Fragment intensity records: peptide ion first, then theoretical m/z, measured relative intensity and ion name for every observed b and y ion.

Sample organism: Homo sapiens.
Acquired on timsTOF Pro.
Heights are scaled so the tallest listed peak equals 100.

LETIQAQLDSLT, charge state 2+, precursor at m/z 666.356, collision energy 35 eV
344.182 100.0 "b3"
435.209 31.3 "y4"
585.324 83.9 "b5"
656.361 77.1 "b6"
747.388 80.5 "y7"
784.420 81.3 "b7"
897.504 53.4 "b8"
988.531 45.8 "y9"
1012.531 51.7 "b9"
1099.563 45.8 "b10"

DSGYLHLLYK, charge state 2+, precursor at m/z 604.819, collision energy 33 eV
310.176 100.0 "y2"
423.260 84.4 "y3"
536.344 46.9 "y4"
673.294 63.3 "b6"
673.403 42.2 "y5"
786.378 36.7 "b7"
786.487 67.2 "y6"
899.462 46.1 "b8"
1062.526 86.7 "b9"

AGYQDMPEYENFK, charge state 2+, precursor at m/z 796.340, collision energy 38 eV
292.129 44.5 "b3"
408.224 17.8 "y3"
420.188 7.2 "b4"
535.215 44.5 "b5"
537.267 25.0 "y4"
666.255 24.0 "b6"
700.330 25.3 "y5"
763.308 33.9 "b7"
829.373 19.5 "y6"
892.351 24.3 "b8"
926.425 100.0 "y7"
1055.414 21.9 "b9"
1057.466 29.4 "y8"
1172.493 22.6 "y9"
1300.551 25.3 "y10"

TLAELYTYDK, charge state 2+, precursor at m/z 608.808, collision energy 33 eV
286.176 100.0 "b3"
425.203 96.1 "y3"
526.251 62.0 "y4"
689.314 38.8 "y5"
802.398 62.0 "y6"
931.441 77.5 "y7"
1002.478 83.7 "y8"

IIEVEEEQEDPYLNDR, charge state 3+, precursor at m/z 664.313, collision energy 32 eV
356.218 31.8 "b3"
389.198 40.8 "y6 2+"
404.189 65.4 "y3"
455.286 5.6 "b4"
517.273 73.7 "y4"
575.262 65.4 "y9 2+"
584.329 32.4 "b5"
680.336 64.3 "y5"
713.372 50.3 "b6"
777.389 100.0 "y6"
842.414 40.8 "b7"
892.416 21.2 "y7"
970.473 39.1 "b8"
1021.458 14.5 "y8"
1099.515 31.8 "b9"
1149.517 26.8 "y9"